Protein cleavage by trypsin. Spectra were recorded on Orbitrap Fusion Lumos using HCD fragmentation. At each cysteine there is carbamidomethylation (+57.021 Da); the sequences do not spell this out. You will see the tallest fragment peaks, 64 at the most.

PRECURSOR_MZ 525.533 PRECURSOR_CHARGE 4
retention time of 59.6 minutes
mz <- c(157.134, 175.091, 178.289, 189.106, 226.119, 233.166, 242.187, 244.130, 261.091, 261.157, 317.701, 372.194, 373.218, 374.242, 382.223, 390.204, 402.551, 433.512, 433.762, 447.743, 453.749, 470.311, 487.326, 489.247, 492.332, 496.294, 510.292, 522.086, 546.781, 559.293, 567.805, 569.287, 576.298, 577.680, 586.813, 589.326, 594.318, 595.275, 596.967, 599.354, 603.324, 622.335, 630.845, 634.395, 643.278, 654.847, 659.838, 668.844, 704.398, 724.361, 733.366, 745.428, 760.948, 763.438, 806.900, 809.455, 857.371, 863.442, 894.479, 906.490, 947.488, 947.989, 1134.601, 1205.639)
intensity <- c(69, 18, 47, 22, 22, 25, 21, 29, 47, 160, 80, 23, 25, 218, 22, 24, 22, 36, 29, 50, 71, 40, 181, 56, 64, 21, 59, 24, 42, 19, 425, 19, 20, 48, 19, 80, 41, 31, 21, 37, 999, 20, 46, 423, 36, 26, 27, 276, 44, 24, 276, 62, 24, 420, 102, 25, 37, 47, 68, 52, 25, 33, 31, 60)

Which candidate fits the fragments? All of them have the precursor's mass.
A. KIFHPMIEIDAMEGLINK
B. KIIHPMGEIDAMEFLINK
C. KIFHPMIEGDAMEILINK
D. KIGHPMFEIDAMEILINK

B, sequence KIIHPMGEIDAMEFLINK.

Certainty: near certain
Assignments: 261.157 y2 +NK | 374.242 y3 +I | 487.326 y4 +L | 634.395 y5 +F | 317.701 y5++ | 763.438 y6 +E | 382.223 y6++ | 894.479 y7 +M | 447.743 y7++ | 242.187 b2 +KI | 492.332 b4 +IH | 906.490 b8 | 453.749 b8++ | 510.292 b9++ +I | 1134.601 b10 +D | 567.805 b10++ | 1205.639 b11 +A | 603.324 b11++ | 402.551 b11+++ | 668.844 b12++ +M | 733.366 b13++ +E | 489.247 b13+++ | 806.900 b14++ +F | 863.442 b15++ +L | 244.130 y2-NH3 | 745.428 y6-H2O | 373.218 y6-H2O++ | 559.293 b10-NH3++ | 594.318 b11-H2O++ | 659.838 b12-H2O++ | 724.361 b13-H2O++ | 261.091 int. ME | 372.194 int. EFL-H2O | 390.204 int. EFL | 643.278 int. PMGEID